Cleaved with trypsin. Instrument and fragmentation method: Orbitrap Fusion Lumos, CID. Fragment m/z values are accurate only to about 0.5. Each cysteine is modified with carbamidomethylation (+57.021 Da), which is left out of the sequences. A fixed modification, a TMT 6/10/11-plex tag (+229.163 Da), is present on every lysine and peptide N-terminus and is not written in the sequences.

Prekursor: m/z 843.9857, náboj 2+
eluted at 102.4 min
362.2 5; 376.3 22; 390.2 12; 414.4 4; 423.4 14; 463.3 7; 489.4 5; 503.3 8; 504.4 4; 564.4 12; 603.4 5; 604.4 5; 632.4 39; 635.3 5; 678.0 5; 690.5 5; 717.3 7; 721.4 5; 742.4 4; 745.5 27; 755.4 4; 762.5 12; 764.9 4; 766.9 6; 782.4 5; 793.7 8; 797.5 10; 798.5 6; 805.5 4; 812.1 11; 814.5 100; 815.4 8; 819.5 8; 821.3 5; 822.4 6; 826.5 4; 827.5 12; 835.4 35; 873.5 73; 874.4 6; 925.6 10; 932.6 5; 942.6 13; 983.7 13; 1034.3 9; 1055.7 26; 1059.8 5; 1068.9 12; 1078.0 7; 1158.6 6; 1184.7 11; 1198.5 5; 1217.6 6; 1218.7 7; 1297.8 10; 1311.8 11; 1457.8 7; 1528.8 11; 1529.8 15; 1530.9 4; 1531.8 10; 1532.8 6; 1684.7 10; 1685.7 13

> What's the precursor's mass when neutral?
Taking the proton mass 1.00728 off the m/z and then multiplying by 2 gives 1685.957 Da.

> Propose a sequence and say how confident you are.
CLELQPNNLK
Reliability: 0.99

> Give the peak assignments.
814.5 y5, 873.5 b5, 632.4 b3, 835.4 p-18^2, 745.5 b4, 1055.7 y7, 376.3 y1, 942.6 y6, 390.2 b1, 1184.7 y8, 1311.8 b9, 1297.8 y9, 797.5 y5-17, 925.6 y6-17, 815.4 y5 iso1, 503.3 b2, 798.5 y5-17 iso1, 874.4 b5 iso1, 1198.5 b8, 362.2 a1, 489.4 y2, 604.4 a3, 603.4 y3

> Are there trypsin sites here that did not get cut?
No.

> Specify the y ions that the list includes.
y1, y2, y3, y5, y6, y7, y8 and y9.

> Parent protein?
PEX5-related protein (PEX5L, Q8IYB4), residues 386 to 395.

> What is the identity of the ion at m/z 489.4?
For m/z 489.4, the assignment is y2: the last 2 residues (LK), charge 1+.